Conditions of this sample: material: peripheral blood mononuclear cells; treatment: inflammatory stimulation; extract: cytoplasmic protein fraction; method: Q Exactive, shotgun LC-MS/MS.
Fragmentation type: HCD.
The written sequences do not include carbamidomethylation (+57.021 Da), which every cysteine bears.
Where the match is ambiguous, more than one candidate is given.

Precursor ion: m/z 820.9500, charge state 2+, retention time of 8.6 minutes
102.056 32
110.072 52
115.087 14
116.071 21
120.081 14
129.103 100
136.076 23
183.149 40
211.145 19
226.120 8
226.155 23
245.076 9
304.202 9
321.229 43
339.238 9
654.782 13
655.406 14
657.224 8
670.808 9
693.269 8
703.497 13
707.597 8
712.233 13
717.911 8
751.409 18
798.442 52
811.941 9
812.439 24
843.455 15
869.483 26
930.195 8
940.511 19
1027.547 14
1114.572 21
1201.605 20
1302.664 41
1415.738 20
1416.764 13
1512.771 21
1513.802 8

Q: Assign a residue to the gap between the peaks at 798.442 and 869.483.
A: That is a gap of 71.041, so it matches alanine (A) (residue mass 71.037).

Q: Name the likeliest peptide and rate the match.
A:
1. KPLTSSSAAPQRPIST (prob. 0.99)

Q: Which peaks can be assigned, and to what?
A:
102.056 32 y1-18
110.072 52 unassigned
115.087 14 unassigned
116.071 21 unassigned
120.081 14 unassigned
129.103 100 unassigned
136.076 23 unassigned
183.149 40 internal PL-28
211.145 19 internal PL
226.120 8 internal PQ
226.155 23 b2
245.076 9 unassigned
304.202 9 unassigned
321.229 43 b3-18
339.238 9 b3
654.782 13 unassigned
655.406 14 unassigned
657.224 8 unassigned
670.808 9 unassigned
693.269 8 unassigned
703.497 13 unassigned
707.597 8 unassigned
712.233 13 unassigned
717.911 8 b14(2+)
751.409 18 unassigned
798.442 52 y7
811.941 9 precursor-18(2+)
812.439 24 precursor-17(2+)
843.455 15 b9
869.483 26 y8
930.195 8 unassigned
940.511 19 b10
1027.547 14 y10
1114.572 21 y11
1201.605 20 y12
1302.664 41 y13
1415.738 20 y14
1416.764 13 unassigned
1512.771 21 unassigned
1513.802 8 unassigned

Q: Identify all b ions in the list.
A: b2, b3, b9, b10 and b14.

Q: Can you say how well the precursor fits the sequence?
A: The theoretical m/z is 820.9519, which gives an error of -2.4 ppm.

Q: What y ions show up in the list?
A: y7, y8, y10, y11, y12, y13 and y14.